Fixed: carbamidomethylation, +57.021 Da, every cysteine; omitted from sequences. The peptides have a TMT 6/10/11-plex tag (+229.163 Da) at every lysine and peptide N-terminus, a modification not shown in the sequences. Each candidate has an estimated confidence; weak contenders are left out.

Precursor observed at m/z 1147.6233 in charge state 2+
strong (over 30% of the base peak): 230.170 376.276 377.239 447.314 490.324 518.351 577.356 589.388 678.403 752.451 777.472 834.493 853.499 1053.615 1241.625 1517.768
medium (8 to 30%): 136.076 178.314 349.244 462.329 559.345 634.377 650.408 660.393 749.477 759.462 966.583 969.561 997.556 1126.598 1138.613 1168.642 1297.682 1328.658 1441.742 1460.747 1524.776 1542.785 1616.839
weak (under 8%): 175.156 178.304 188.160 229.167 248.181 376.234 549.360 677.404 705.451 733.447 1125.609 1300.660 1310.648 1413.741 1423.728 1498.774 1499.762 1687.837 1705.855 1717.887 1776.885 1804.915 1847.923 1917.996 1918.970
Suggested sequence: FLSTVGYEDSLTYAAAK
Confidence: very strong
Formula: C100[13C]8H166N20[15N]2O32
Calculated mass: 2293.2248 Da
Precursor mass error: +3.2 ppm
Cleavages seen: 16 of 16
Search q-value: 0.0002
Residues whose order the peaks leave open: none
Assigned peaks: 376.276 y1+, 447.314 y2+, 518.351 y3+, 589.388 y4+, 752.451 y5+, 853.499 y6+, 966.583 y7+, 1053.615 y8+, 1168.642 y9+, 1297.682 y10+, 1460.747 y11+, 1517.768 y12+, 1616.839 y13+, 1717.887 y14+, 1804.915 y15+, 1917.996 y16+, 377.239 b1+, 490.324 b2+, 577.356 b3+, 678.403 b4+, 777.472 b5+, 834.493 b6+, 997.556 b7+, 1126.598 b8+, 1241.625 b9+, 1328.658 b10+, 1441.742 b11+, 1542.785 b12+, 1705.855 b13+, 1776.885 b14+, 1847.923 b15+, 1918.970 b16+, 1499.762 y12-H2O+, 559.345 b3-H2O+, 660.393 b4-H2O+, 759.462 b5-H2O+, 1310.648 b10-H2O+, 1423.728 b11-H2O+, 1524.776 b12-H2O+, 1687.837 b13-H2O+, 349.244 a1+, 462.329 a2+, 549.360 a3+, 650.408 a4+, 749.477 a5+, 969.561 a7+, 1300.660 a10+, 1413.741 a11+, 1138.613 parent-H2O++, 136.076 immonium Y, 230.170 cleaved tag

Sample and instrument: The sample originates from Arabidopsis thaliana. Experimental condition: strain: Col-4; material: seedlings; genotype: wild type; medium: half-strength Murashige and Skoog, 1% sucrose, agar; fraction: 5. Peptides were produced with trypsin as the protease. Spectra from Orbitrap Fusion Lumos, fragmentation method HCD.